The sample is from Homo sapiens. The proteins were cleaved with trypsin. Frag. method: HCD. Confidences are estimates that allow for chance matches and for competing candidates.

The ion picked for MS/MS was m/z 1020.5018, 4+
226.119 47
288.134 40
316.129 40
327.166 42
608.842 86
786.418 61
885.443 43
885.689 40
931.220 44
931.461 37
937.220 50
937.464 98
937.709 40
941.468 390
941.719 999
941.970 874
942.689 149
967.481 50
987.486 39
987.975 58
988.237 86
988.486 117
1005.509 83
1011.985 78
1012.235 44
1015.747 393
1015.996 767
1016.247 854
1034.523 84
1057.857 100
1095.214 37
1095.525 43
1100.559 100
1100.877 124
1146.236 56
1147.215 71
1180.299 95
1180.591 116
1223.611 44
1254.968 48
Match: EWPQTHQASISYTGPTERPPNEPEETPVQRPSLYR at M+1 - about even, 55%
Precursor neutral mass: 4077.978 Da (M+1 peak)
Ions assigned:
288.134  a2+
316.129  b2+
327.166  int PQT
608.842  y10++
786.418  y13++
941.468  y33++++
941.719  y33++++ isotope
941.970  y33++++ 2nd isotope
967.481  y25+++
1015.747  parent-H2O++++
1015.996  parent-NH3++++
1016.247  parent-NH3++++ isotope
1057.857  y28+++
1100.559  y29+++
1146.236  y30+++
1254.968  y33+++